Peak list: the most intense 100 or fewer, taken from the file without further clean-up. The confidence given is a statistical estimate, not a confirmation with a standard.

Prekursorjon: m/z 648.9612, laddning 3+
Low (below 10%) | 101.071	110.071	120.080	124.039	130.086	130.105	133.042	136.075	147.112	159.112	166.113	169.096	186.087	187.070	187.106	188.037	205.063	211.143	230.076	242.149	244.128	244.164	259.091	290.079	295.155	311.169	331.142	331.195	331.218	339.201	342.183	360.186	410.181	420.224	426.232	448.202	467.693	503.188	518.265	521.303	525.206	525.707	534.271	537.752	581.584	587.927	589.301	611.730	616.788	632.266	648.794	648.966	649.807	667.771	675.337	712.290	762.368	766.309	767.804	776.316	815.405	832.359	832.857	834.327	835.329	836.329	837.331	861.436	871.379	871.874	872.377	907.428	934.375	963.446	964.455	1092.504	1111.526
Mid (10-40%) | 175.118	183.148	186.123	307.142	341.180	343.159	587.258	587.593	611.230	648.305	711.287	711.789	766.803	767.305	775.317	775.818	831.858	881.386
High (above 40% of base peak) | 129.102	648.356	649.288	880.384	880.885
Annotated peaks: {"175.118": "y1 +R", "331.218": "y2 +R", "166.113": "y2(2+)", "589.301": "y4 +EE", "295.155": "y4(2+)", "410.181": "y6(2+) +DD", "934.375": "y7 +D", "467.693": "y7(2+)", "525.206": "y8(2+) +D", "611.230": "y10(2+) +GD", "667.771": "y11(2+) +I", "711.287": "y12(2+) +S", "775.317": "y13(2+) +Q", "831.858": "y14(2+) +I", "880.384": "y15(2+) +P", "587.258": "y15(3+)", "186.123": "b2 +GK", "766.309": "y13-H2O(2+)", "766.803": "y13-NH3(2+)", "871.379": "y15-H2O(2+)", "169.096": "b2-NH3", "648.966": "precursor(3+)", "339.201": "int. PIQ", "426.232": "int. PIQS", "101.071": "imm. Q", "525.707": "y8(2+) isotope", "587.593": "y15(3+) isotope", "587.927": "y15(3+) 2nd isotope", "611.730": "y10(2+) isotope", "711.789": "y12(2+) isotope", "712.290": "y12(2+) 2nd isotope", "767.305": "y13-NH3(2+) isotope", "767.804": "y13-NH3(2+) 2nd isotope", "775.818": "y13(2+) isotope", "776.316": "y13(2+) 2nd isotope", "832.359": "y14(2+) isotope", "832.857": "y14(2+) 2nd isotope", "871.874": "y15-H2O(2+) isotope", "872.377": "y15-H2O(2+) 2nd isotope", "880.885": "y15(2+) isotope", "881.386": "y15(2+) 2nd isotope"}
Sequence: GKPIQSIGDDDDDEERR 90%
Mods: none; Matched intensity: 47%; Backbone bonds with an ion: 12 of 16

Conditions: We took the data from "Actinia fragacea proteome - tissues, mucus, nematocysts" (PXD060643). The sample comes from Actinia fragacea. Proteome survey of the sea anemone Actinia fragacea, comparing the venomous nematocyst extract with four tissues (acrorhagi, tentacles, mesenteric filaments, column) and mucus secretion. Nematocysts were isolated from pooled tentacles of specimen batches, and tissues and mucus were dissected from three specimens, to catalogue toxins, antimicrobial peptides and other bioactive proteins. Conditions of this sample: extract: SDT buffer protein extract, trypsin digest. Protein digestion was performed with trypsin. Instrument: Q Exactive HF (fragmentation by HCD).